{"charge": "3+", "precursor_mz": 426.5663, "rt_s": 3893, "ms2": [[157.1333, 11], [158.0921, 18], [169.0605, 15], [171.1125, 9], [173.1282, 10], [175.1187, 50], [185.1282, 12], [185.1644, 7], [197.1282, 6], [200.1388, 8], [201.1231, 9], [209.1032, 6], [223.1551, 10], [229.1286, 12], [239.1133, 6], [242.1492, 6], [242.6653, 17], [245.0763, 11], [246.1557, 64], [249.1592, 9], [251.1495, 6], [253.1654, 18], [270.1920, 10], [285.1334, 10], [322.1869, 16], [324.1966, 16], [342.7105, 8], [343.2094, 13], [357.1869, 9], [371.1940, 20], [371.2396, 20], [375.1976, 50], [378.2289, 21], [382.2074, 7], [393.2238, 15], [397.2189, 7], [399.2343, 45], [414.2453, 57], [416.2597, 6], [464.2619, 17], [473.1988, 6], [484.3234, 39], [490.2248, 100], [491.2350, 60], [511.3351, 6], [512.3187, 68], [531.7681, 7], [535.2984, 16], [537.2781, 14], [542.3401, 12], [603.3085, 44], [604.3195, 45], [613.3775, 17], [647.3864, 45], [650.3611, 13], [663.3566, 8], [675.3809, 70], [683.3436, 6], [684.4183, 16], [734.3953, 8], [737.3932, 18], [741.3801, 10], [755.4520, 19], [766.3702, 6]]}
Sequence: LREIYLDEAR
How sure: weak
Competing matches: LREIYIDEAR (weak)
The I/L forms fit the peaks equally well.
Neutral mass: 1276.677 Da
Ion assignments, taking the likeliest candidate: y1-NH3 158.09 | y1 175.12 | y2-NH3 229.13 | DE internal 245.08 | y2 246.16 | b2-NH3 253.17 | b2 270.19 | y3-H2O 357.19 | a3 371.24 | y3 375.20 | b3-NH3 382.21 | b3 399.23 | y4-NH3 473.20 | a4 484.32 | y4 490.22 | b4 512.32 | y5 603.31 | a5 647.39 | b5 675.38 | y6 766.37
Likely interfering peptide: AIHAAAQALVAAAKPAAR (4+), giving b2 185.13 | b3 322.19 | b4 393.22 | y4 414.25 | b5 464.26 | b6 535.30 | y5 542.34 | y6 613.38 | b7 663.36 | y7 684.42 | b8 734.40 | y8 755.45

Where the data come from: Organisms in this study: Alteromonas macleodii and Ruegeria pomeroyi DSS-3. Sample conditions: strain: DSS-3; material: cells; medium: acetate. Cleavage enzyme: trypsin. The instrument used was Orbitrap Fusion.